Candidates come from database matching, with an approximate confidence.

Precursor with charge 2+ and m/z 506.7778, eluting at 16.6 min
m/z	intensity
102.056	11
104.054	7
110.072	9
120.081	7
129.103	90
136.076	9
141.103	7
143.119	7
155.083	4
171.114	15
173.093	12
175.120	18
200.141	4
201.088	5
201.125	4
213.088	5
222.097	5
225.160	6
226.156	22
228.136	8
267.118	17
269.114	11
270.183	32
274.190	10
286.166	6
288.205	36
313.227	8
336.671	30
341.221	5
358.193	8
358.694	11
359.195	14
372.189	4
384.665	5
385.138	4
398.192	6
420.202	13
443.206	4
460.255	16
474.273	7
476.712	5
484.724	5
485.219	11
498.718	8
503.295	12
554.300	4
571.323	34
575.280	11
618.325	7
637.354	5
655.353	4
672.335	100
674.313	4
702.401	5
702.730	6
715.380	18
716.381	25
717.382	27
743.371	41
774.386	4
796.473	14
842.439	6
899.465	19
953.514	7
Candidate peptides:
#1 LGVAPDGDLR [secure, 99%]
Modifications: none
Formula: C43H73N13O15
Theoretical neutral mass: 1011.5349 Da
Bonds covered: 8 of 9
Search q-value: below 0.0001
Taxon: Acididesulfobacillus acetoxydans
Observed mass: 1011.541 Da
Order taken from the database: G7-D8
Labelled peaks:
y1 +R	175.120
y2 +L	288.205
y4 +GD	460.255
y5 +D	575.280
y6 +P	672.335
y6++	336.671
y7 +A	743.371
y7++	372.189
y8 +V	842.439
y9 +G	899.465
b2 +LG	171.114
b3 +V	270.183
b4 +A	341.221
a2	143.119
a4	313.227
int(GVA)	228.136
int(PDGD)	385.138

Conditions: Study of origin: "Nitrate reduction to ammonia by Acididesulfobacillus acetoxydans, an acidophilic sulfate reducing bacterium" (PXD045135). Sample source (organism): Acididesulfobacillus acetoxydans. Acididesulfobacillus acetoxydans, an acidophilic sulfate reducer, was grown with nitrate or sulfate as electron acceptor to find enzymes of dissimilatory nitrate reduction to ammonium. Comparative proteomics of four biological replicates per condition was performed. Sample conditions: strain: DSM 29876; material: cells; medium: anoxic basal medium with glycerol and yeast extract; time: mid-exponential phase; treatment: sulfate as electron acceptor (20 mM sulfate). Enzymatic digestion was performed using trypsin. Instrument: Orbitrap Exploris 480, HCD.